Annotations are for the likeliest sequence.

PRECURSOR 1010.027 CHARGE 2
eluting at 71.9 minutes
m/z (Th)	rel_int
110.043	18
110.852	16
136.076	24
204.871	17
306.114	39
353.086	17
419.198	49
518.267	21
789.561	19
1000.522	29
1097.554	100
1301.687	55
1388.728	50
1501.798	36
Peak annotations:
mz,ion
306.114,b3
419.198,b4
518.267,b5
1301.687,y11
1501.798,y13
Peptide: ASM[Oxidation]LVLSPDWESNSILIK [90%]
Modifications: oxidation on M3
Formula: C90H147N21O29S
Calculated mass: 2018.0394 Da
Backbone bonds with an ion: 4 of 17
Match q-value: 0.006
Species: Saccharomyces cerevisiae
Neutral mass: 2018.039 Da
Order taken from the database: A1-M3, L6-S7, P8-K18

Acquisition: The sample was obtained from Saccharomyces cerevisiae. Sample details: material: mitochondria; genotype: wild type; method: Orbitrap Exploris 480, DDA positive mode. Protein digestion was performed with trypsin. Fragmentation type: HCD.